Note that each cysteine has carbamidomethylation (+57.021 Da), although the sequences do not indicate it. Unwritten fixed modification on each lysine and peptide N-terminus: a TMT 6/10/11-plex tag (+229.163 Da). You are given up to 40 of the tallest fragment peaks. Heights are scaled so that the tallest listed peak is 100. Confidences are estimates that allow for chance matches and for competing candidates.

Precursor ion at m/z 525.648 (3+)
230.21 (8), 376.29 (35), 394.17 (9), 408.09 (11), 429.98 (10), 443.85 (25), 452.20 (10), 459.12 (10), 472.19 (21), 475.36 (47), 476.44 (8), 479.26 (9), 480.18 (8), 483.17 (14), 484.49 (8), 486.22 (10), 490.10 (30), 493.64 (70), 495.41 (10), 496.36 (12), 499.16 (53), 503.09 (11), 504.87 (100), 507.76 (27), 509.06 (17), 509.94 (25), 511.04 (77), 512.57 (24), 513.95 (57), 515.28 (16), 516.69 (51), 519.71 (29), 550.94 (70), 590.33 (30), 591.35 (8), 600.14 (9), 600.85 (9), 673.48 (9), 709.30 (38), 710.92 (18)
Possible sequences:
- SREAAAAVDVK 99%
Modifications: only the fixed ones
Theoretical neutral mass: 1573.9194 Da
Explained intensity: 34%
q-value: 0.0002
Source protein: Disco-interacting protein 2 homolog B (DIP2B, Q9P265)
Protein positions: 1115-1125
Order not shown by the fragments: S1-A4
Fragment assignments: 376.29 y1, 443.85 b7^2, 452.20 y7^2, 475.36 y2, 476.44 y2 M+1, 484.49 b8-H2O^2, 493.64 b8^2, 519.71 parent-H2O^3, 550.94 b9^2, 590.33 y3, 591.35 y3 M+1, 673.48 b4

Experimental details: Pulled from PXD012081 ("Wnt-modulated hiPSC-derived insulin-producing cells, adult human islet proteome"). Sampled organism(s): Homo sapiens. The study tests whether modulating Wnt signalling (WNT3A, WNT4, WNT5A, WNT5B, WNT5A plus WNT5B, or the tankyrase inhibitor G007-LK) helps hiPSC-derived stage 7 insulin-producing cells mature toward adult human islets. Cells from three hiPSC lines at stages S6, S7 day 7, S7 day 14 and Wnt-modulated S7 cells, together with pooled adult human islets, were compared by TMT 11-plex global proteomics. Each LC-MS run is one basic-pH fraction of a multiplexed pool, so each run holds all conditions. Cells and islets lysed, FASP digestion, TMT 11-plex labelling, offline basic pH reversed-phase fractionation into 12 fractions; nanoLC (Accucore C18, 2.5 h gradient) on Orbitrap Fusion with multi-notch SPS-MS3 quantification. Recorded for this sample: run type: fraction series; material: hiPSC-derived pancreatic endocrine cells and adult pancreatic islets (mixed in TMT pool); extract: basic pH reversed-phase peptide fraction. Enzymatic digestion was performed using trypsin. Data were collected with CID fragmentation on Orbitrap Fusion. Expect fragment mass errors of up to 0.5 m/z.